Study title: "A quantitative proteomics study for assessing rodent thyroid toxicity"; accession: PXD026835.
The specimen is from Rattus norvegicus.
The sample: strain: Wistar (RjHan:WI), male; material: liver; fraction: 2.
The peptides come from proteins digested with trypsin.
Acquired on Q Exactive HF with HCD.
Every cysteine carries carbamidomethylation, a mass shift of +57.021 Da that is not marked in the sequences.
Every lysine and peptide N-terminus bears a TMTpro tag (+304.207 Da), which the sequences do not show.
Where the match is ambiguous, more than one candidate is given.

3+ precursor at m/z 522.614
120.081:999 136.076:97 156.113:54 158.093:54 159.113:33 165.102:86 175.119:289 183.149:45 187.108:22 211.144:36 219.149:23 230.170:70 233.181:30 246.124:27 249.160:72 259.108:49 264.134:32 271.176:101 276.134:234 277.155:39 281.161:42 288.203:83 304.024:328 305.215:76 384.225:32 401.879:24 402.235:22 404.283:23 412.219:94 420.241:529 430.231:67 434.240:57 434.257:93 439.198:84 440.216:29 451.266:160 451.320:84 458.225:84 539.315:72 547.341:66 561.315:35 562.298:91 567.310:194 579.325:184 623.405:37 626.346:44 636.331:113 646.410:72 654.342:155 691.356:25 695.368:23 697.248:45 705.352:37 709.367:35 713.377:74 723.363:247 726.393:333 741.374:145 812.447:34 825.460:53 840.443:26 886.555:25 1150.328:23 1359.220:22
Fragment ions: y1 +R = 175.119, y2 +L = 288.203, y3 +Y = 451.266, y4 +Q = 579.325, y5 +F = 726.393, y6 +V = 825.460, b1 +D = 420.241, b2 +F = 567.310, b3 +S = 654.342, b4 +S = 741.374, b5 +V = 840.443, y1-17 = 158.093, y2-17 = 271.176, y3-17 = 434.240, y4-18 = 561.315, y4-17 = 562.298, y5-17 = 709.367, b3-18 = 636.331, b4-18 = 723.363, a2 = 539.315, a3 = 626.346, a4 = 713.377, a5 = 812.447, int(SV-28) = 159.113, int(SV) = 187.108, int(YL-28) = 249.160, int(FQ) = 276.134, int(YL) = 277.155, int(FQY) = 439.198, imm F = 120.081, imm Y = 136.076, whole tag = 305.215
Call: DFSSVFQYLR
Confidence in the match: very high
Other candidates: n/a
Theoretical neutral mass: 1564.8210 Da
Matched intensity: 73%
Bonds covered: 9 of 9
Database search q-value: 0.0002
From protein: 3-hydroxyisobutyrate dehydrogenase, mitochondrial (Hibadh, P29266)
Residues: 321-330
Organism: Rattus norvegicus
Neutral mass: 1564.820 Da
Order taken from the database: none